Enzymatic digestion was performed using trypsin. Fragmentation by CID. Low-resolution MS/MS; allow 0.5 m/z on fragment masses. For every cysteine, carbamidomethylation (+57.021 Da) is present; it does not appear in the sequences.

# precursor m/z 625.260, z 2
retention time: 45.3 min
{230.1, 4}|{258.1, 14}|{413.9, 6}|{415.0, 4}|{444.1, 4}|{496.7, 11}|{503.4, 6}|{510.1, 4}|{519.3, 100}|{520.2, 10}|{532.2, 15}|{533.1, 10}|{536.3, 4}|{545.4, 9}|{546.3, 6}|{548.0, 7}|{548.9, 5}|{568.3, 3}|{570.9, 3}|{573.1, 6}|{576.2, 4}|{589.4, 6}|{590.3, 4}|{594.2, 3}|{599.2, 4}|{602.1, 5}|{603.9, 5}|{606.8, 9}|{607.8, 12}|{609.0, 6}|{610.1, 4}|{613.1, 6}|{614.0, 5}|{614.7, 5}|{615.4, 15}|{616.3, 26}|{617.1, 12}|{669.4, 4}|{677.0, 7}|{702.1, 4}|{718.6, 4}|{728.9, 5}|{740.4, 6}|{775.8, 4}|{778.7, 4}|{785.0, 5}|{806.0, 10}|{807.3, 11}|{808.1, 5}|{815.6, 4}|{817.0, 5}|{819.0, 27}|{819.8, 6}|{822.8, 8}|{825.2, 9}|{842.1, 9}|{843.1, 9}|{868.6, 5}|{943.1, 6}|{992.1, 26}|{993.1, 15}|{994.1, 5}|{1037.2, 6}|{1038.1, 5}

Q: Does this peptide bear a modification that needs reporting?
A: No, none.

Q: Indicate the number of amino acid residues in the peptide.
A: Residues: 9.

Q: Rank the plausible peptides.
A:
#1 AWWEEDEER - near certain, 99%

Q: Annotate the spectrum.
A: a2 at 230.1; b2 at 258.1; b3 at 444.1; y7++ at 496.7; y4 at 548.0; b4 at 573.1; precursor-H2O++ at 616.3; y5 at 677.0; b5 at 702.1; y6 at 806.0; b6 at 817.0; y7 at 992.1; y7 M+1 at 993.1

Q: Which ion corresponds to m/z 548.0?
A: Ion y4 is the peak at m/z 548.0: the last 4 residues (DEER), charge 1+.

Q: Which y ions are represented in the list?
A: y4, y5, y6 and y7.

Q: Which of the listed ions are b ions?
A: b2, b3, b4, b5 and b6.